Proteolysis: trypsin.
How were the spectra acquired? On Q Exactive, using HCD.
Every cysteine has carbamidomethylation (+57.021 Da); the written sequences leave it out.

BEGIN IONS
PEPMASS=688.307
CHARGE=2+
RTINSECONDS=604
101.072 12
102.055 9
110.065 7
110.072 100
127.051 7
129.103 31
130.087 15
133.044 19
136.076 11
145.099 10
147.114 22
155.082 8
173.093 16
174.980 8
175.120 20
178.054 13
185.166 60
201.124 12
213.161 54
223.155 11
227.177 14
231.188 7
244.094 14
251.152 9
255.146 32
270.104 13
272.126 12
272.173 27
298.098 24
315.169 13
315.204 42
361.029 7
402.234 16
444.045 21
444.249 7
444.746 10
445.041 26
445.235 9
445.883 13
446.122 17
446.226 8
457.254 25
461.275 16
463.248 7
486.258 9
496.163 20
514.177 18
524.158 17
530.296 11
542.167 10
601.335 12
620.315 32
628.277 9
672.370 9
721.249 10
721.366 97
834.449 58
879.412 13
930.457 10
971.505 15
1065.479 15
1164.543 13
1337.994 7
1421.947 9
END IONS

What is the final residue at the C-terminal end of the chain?
Residue: arginine (R).

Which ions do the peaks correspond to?
y1: 175.120
y2: 272.173
y4: 457.254
y5: 620.315
y6: 721.366
y7: 834.449
y8: 971.505
y8++: 486.258
b4: 542.167
y2-NH3: 255.146
b4-H2O: 524.158
a1: 102.055
a4: 514.177
immonium Q: 101.072
immonium H: 110.072
immonium C(cam): 133.044
immonium Y: 136.076

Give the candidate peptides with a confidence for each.
EDCHLTYGQPR
Match confidence: almost certain, 99%

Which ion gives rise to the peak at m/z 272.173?
Ion y2 is the peak at m/z 272.173: the last 2 residues (PR), charge 1+.

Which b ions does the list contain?
b4.